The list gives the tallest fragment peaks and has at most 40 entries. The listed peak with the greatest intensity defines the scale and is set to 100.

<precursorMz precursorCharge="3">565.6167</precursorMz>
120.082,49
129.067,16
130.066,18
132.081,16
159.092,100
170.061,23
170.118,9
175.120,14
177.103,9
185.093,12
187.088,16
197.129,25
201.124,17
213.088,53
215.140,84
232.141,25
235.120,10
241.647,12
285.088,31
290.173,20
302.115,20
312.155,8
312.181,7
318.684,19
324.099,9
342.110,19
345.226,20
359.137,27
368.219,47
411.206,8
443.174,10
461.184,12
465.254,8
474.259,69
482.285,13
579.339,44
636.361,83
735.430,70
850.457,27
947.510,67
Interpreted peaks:
  120.082 imm(F)
  159.092 imm(W)
  175.120 y1
  185.093 internal PD-CO
  213.088 internal PD
  215.140 a2
  232.141 y2
  235.120 internal PH
  241.647 y4^2
  290.173 y5^2
  302.115 internal WD
  312.155 internal PDV
  318.684 y6^2
  345.226 y3
  359.137 internal WDG
  368.219 y7^2
  411.206 b3-H2O
  465.254 y4-NH3
  474.259 y9^2
  482.285 y4
  579.339 y5
  636.361 y6
  735.430 y7
  850.457 y8
  947.510 y9
Candidates:
  EIWDGFPDVGPHIGR: confident, 99%
Modified residues: none | Molecular formula: C78H111N21O22 | Share of listed intensity explained: 79% | Bonds covered: 9 of 14 | From protein: Neuropilin-1 (NRP1, O14786) | Neutral mass: 1693.828 Da | Residues whose order the peaks leave open: E1-F6

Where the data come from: The sample material stems from Homo sapiens. The data were collected using HCD fragmentation.